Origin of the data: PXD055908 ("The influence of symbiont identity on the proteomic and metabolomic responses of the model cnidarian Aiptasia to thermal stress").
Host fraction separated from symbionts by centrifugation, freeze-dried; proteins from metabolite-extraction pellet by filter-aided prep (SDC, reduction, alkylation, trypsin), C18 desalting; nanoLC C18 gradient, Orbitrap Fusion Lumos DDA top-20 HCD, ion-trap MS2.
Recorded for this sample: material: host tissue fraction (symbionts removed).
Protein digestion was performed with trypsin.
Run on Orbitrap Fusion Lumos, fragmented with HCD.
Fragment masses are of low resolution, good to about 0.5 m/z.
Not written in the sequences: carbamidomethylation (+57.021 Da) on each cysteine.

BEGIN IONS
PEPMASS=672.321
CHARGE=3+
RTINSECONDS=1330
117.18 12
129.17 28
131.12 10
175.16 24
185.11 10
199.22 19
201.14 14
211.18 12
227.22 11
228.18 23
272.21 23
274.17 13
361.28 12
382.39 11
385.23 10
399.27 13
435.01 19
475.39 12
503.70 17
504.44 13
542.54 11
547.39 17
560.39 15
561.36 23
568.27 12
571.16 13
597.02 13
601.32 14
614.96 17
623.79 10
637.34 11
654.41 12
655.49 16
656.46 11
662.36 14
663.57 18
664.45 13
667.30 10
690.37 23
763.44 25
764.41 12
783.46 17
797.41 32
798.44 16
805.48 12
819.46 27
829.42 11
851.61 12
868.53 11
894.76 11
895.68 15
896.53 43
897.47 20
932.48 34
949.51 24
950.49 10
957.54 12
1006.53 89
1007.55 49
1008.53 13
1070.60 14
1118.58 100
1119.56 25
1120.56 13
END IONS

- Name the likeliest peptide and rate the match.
  LLSHGECVIGGETDEKDR
Confidence in the match: 0.99
Next best: none

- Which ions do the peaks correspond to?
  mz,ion
175.16,y1
199.22,a2
227.22,b2
272.21,y2-H2O
382.39,y6²⁺
399.27,b7²⁺
475.39,y8²⁺
503.70,y9²⁺ or y13³⁺
547.39,y4
560.39,y10²⁺
637.34,b6
662.36,y5
763.44,y6
764.41,y6 isotope
797.41,b7
798.44,b7 isotope
851.61,y15²⁺
868.53,a8
896.53,b8
897.47,b8 isotope
932.48,y8-NH3
949.51,y8
950.49,y8 isotope
1006.53,y9
1007.55,y9 isotope

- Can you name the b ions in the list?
  b2, b6, b7 and b8.

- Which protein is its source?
  Aldehyde dehydrogenase (A0A913X7N8), residues 292 to 309 (shared; other genes: 4).

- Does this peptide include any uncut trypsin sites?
  Number missed: 1, directly after K16.